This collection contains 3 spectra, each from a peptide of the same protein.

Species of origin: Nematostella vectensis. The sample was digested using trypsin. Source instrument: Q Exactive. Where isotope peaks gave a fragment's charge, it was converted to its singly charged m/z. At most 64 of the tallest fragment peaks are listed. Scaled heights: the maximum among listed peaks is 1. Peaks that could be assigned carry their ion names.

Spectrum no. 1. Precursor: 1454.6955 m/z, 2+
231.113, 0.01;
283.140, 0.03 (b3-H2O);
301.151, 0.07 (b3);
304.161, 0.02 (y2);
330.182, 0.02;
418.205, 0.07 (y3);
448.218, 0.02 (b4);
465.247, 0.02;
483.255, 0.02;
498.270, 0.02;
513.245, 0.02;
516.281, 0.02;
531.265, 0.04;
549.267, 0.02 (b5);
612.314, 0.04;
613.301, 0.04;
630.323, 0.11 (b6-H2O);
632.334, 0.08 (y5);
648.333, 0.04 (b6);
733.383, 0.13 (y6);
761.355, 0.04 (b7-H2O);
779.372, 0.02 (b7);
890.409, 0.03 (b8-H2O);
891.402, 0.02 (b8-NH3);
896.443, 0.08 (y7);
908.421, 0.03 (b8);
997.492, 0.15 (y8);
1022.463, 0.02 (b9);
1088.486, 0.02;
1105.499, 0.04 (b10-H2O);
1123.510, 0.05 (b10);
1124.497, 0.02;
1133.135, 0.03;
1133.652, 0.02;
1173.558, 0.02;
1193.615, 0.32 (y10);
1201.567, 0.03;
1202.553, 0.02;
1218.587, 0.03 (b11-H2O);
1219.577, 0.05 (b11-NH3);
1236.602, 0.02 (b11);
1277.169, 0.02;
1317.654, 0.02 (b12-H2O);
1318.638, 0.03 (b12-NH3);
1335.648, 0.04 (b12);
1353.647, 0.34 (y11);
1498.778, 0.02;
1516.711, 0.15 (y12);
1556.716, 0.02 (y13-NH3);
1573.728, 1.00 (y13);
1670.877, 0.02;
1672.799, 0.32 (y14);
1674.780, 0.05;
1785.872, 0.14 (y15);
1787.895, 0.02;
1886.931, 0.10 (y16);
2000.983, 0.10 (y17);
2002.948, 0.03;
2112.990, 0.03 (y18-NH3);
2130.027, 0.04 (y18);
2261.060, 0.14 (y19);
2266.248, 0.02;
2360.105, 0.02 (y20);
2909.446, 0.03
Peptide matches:
1. NSVFTVMENTLVGYC(cam)PVTYTTLNER (confidence 99%)

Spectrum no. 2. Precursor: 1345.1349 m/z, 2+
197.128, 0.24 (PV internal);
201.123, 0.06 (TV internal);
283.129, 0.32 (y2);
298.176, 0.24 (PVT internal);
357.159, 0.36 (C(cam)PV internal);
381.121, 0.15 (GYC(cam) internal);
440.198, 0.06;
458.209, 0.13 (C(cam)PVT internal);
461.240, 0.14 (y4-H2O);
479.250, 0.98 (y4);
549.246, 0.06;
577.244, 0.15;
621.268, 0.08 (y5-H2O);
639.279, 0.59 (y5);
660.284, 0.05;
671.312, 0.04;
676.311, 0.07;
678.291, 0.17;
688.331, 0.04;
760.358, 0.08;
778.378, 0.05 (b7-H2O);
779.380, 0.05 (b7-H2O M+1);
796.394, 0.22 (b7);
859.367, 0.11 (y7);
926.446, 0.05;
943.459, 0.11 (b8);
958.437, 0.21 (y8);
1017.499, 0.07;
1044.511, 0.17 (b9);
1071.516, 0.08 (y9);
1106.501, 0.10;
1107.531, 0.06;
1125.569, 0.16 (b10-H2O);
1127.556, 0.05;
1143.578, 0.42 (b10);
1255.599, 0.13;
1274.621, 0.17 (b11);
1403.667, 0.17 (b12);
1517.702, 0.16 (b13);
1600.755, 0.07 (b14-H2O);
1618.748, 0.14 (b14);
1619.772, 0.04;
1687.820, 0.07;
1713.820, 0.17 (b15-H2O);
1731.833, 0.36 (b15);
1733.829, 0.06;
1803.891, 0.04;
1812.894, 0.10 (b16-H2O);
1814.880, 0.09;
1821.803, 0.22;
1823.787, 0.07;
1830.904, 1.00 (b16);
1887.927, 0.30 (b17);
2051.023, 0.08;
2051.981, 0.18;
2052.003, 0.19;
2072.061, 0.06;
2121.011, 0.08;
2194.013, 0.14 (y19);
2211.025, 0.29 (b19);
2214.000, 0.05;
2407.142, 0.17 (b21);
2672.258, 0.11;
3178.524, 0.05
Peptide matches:
1. TKHENSVFTVMENTLVGYC(cam)PVTY (confidence 99%)

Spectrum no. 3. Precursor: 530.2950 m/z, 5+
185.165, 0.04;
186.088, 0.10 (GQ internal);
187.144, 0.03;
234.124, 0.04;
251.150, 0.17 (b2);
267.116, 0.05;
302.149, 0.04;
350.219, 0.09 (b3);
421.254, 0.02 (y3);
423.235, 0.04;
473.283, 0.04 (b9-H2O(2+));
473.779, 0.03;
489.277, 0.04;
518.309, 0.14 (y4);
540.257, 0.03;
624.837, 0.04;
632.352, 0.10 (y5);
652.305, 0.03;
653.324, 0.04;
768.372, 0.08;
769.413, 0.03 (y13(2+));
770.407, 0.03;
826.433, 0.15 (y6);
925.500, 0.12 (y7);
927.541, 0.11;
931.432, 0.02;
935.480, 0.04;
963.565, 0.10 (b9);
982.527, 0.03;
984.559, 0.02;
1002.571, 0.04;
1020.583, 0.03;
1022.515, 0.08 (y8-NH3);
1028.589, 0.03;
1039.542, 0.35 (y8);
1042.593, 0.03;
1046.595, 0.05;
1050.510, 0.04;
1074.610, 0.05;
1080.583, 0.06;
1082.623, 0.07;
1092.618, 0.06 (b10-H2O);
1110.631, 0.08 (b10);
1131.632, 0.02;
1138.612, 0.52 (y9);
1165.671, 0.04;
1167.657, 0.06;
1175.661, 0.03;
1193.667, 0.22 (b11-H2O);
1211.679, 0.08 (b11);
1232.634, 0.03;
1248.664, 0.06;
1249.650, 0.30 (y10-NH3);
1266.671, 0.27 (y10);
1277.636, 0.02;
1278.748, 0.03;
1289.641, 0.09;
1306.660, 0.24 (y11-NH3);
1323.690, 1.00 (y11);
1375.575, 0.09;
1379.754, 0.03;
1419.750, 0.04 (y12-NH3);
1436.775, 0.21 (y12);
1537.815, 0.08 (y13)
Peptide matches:
1. LHVKPSISTFTLGQVNVH(cam)NPFVR (confidence 90%)

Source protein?
Vitellogenin (NEMVEDRAFT_v1g205229, A7S177).

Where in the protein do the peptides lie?
TKHENSVFTVMENTLVGYCPVTY (217-239), NSVFTVMENTLVGYCPVTYTTLNER (221-245), LHVKPSISTFTLGQVNVHNPFVR (956-978).

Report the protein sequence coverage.
They account for 52 of the protein's 1488 residues (3%).